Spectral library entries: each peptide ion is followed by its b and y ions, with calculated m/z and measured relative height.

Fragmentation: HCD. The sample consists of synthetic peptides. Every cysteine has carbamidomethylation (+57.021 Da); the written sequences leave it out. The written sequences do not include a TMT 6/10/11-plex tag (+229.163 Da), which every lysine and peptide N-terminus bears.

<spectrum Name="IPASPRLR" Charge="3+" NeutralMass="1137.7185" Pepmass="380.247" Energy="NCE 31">
<peak_mz>175.119 271.182 288.203 314.698 343.254 350.217 398.743 426.269 440.307 482.811 511.344 541.357 598.376 628.389 699.426 796.479</peak_mz>
<height>19 9 8 2 68 3 100 14 3 3 38 5 10 2 3 13</height>
<label>"y(1)" "y(4)++" "y(2)" "y(5)++" "b(1)" "y(6)++" "y(7)++" "b(6)++" "b(2)" "b(7)++" "b(3)" "y(4)" "b(4)" "y(5)" "y(6)" "y(7)"</label>
</spectrum>

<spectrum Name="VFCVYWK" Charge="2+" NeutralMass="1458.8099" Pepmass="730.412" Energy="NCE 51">
<peak_mz>329.239 376.276 476.307 562.355 636.338 725.418 735.406</peak_mz>
<height>100 28 38 11 29 3 3</height>
<label>"b(1)" "y(1)" "b(2)" "y(2)" "b(3)" "y(3)" "b(4)"</label>
</spectrum>

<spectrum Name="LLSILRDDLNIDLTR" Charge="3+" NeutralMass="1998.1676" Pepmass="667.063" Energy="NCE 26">
<peak_mz>175.119 276.167 343.254 389.251 456.338 463.323 504.278 520.837 543.370 578.350 615.826 617.362 634.892 672.367 691.914 731.405 748.456 769.539 805.969 828.968 844.489 862.511 913.035 959.516 1074.543</peak_mz>
<height>15 2 9 100 4 11 5 19 5 87 1 3 4 7 7 4 2 2 49 5 14 5 4 3 2</height>
<label>"y(1)" "y(2)" "b(1)" "y(3)" "b(2)" "b(6)++" "y(4)" "b(7)++" "b(3)" "b(8)++" "y(10)++" "y(5)" "b(9)++" "y(11)++" "b(10)++" "y(6)" "b(11)++" "b(5)" "b(12)++" "y(14)++" "y(7)" "b(13)++" "b(14)++" "y(8)" "y(9)"</label>
</spectrum>

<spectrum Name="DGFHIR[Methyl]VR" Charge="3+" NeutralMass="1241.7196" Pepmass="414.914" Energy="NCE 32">
<peak_mz>175.119 222.656 274.187 279.198 343.677 345.197 347.727 400.219 402.219 421.261 444.304 449.772 485.277 549.287 557.388 686.346 799.430</peak_mz>
<height>44 2 14 5 51 21 9 9 28 3 5 63 21 100 4 25 2</height>
<label>"y(1)" "y(3)++" "y(2)" "y(4)++" "b(4)++" "b(1)" "y(5)++" "b(5)++" "b(2)" "y(6)++" "y(3)" "y(7)++" "b(6)++" "b(3)" "y(4)" "b(4)" "b(5)"</label>
</spectrum>

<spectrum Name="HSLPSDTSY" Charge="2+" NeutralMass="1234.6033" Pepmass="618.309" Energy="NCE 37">
<peak_mz>182.081 269.113 332.703 367.229 376.219 433.732 454.261 567.345 751.430 866.457 967.505</peak_mz>
<height>26 18 3 20 3 9 58 100 6 31 4</height>
<label>"y(1)" "y(2)" "b(4)++" "b(1)" "b(5)++" "b(6)++" "b(2)" "b(3)" "b(5)" "b(6)" "b(7)"</label>
</spectrum>

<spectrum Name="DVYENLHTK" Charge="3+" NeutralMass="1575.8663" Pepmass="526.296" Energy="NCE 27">
<peak_mz>307.695 345.197 364.237 376.276 421.258 444.266 477.323 485.780 550.782 601.306 607.329 614.382 616.845 727.466 736.371 850.414 963.498</peak_mz>
<height>60 6 8 30 12 9 100 1 27 8 11 35 1 1 16 28 21</height>
<label>"y(3)++" "b(1)" "y(4)++" "y(1)" "y(5)++" "b(2)" "y(2)" "y(6)++" "b(7)++" "b(8)++" "b(3)" "y(3)" "y(8)++" "y(4)" "b(4)" "b(5)" "b(6)"</label>
</spectrum>

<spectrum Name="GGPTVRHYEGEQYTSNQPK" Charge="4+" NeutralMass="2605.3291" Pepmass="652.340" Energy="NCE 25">
<peak_mz>237.168 376.276 473.328 514.262 568.616 601.387 602.299 613.828 631.309 669.324 706.860 712.010 715.430 770.889 802.462 852.421 902.944 946.460 1003.482 1067.511</peak_mz>
<height>16 9 100 12 12 6 12 3 6 12 6 50 9 25 6 22 16 9 9 9</height>
<label>"y(2)++" "y(1)" "y(2)" "b(12)+++" "b(13)+++" "y(3)" "b(14)+++" "b(9)++" "b(15)+++" "b(16)+++" "b(11)++" "b(17)+++" "y(4)" "b(12)++" "y(5)" "b(13)++" "b(14)++" "b(15)++" "b(16)++" "b(17)++"</label>
</spectrum>

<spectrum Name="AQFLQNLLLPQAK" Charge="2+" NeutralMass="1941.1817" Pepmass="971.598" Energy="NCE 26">
<peak_mz>301.207 376.276 429.266 447.313 575.371 576.334 672.424 689.418 785.508 817.477 898.592 931.520 1011.676 1044.604 1125.719 1157.688 1253.778 1270.772 1366.862 1495.883 1513.930 1566.921 1641.989</peak_mz>
<height>6 10 8 7 2 9 100 12 23 10 13 9 6 16 7 27 9 53 4 2 3 3 2</height>
<label>"b(1)" "y(1)" "b(2)" "y(2)" "y(3)" "b(3)" "y(4)" "b(4)" "y(5)" "b(5)" "y(6)" "b(6)" "y(7)" "b(7)" "y(8)" "b(8)" "y(9)" "b(9)" "y(10)" "b(11)" "y(11)" "b(12)" "y(12)"</label>
</spectrum>

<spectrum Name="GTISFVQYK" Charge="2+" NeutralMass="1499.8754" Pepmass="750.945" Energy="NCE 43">
<peak_mz>287.192 376.276 388.239 501.323 539.339 588.355 667.398 735.424 766.466 834.492 913.534 962.551 1000.567 1125.614</peak_mz>
<height>42 73 100 63 68 100 44 87 26 52 14 32 17 7</height>
<label>"b(1)" "y(1)" "b(2)" "b(3)" "y(2)" "b(4)" "y(3)" "b(5)" "y(4)" "b(6)" "y(5)" "b(7)" "y(6)" "b(8)"</label>
</spectrum>

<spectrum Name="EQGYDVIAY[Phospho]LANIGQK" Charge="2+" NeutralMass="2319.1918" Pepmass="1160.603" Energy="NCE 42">
<peak_mz>359.213 376.276 487.271 504.334 544.293 561.356 674.440 707.356 788.483 822.383 859.520 921.452 972.604 1034.536 1105.573 1348.602</peak_mz>
<height>42 38 24 14 19 42 16 11 11 100 9 37 4 19 15 3</height>
<label>"b(1)" "y(1)" "b(2)" "y(2)" "b(3)" "y(3)" "y(4)" "b(4)" "y(5)" "b(5)" "y(6)" "b(6)" "y(7)" "b(7)" "b(8)" "b(9)"</label>
</spectrum>

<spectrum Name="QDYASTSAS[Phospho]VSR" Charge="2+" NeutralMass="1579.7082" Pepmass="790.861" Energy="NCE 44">
<peak_mz>175.119 262.151 358.229 361.219 473.256 636.319 707.356 794.388 895.436 982.468</peak_mz>
<height>81 18 34 9 100 33 33 16 7 8</height>
<label>"y(1)" "y(2)" "b(1)" "y(3)" "b(2)" "b(3)" "b(4)" "b(5)" "b(6)" "b(7)"</label>
</spectrum>